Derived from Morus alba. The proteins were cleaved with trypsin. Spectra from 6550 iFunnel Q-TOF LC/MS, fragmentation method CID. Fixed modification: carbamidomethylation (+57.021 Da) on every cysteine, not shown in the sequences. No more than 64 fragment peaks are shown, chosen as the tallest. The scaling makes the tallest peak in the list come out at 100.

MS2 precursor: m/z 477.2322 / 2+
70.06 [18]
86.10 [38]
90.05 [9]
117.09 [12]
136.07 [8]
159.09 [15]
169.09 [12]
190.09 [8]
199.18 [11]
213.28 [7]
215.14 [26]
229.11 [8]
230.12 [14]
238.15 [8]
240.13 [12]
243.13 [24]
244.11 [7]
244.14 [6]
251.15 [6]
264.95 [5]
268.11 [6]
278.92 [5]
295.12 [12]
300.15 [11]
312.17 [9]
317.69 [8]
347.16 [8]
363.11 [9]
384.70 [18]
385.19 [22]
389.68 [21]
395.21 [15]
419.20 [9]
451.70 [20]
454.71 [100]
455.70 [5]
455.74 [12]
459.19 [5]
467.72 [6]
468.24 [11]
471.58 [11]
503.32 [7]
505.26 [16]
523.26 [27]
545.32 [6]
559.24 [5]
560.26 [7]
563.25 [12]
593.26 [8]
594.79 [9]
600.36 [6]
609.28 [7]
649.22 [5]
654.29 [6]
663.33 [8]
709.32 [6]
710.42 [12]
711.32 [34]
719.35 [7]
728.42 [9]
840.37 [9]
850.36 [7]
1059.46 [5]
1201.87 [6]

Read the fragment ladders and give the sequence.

For the precursor at m/z 477.2322 in charge state 2+, the neutral mass is 952.450 Da.

In the y series, reading runs from the C-terminus and begins at water plus a proton (19.018):
y? 395.21: +376.19 = a gap, left open
y? 523.26: +128.05 = Q
y? 654.29: +131.03 = M
y? 711.32: +57.03 = G
y? 840.37: +129.05 = E
Delta (MH+ - last y): 113.09 = L/I

b series | from N-terminus | start H+ (1.007):
b2 243.13: +242.12 = perhaps E + L/I, or K + N (order unknown)
b3 300.15: +57.02 = G
b5 559.24: +259.09 = perhaps C(+57.02) + V, or M + Q (order unknown)
Last b -> MH+ - H2O (whole peptide): 376.21 = a gap, left open

So far the sequence reads LEGMQ[376.19 Da], with masses in place of the unread parts. Any L could be I.

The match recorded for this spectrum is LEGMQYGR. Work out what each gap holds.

376.19: YGR, 376.186 by calculation
Whole peptide: calculated 952.444 Da, measured 952.450.

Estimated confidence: 0.99
Identified fragments: 86.10 -> imm L/I; 215.14 -> a2; 243.13 -> b2; 300.15 -> b3; 395.21 -> y3; 523.26 -> y4; 559.24 -> b5; 654.29 -> y5; 711.32 -> y6; 840.37 -> y7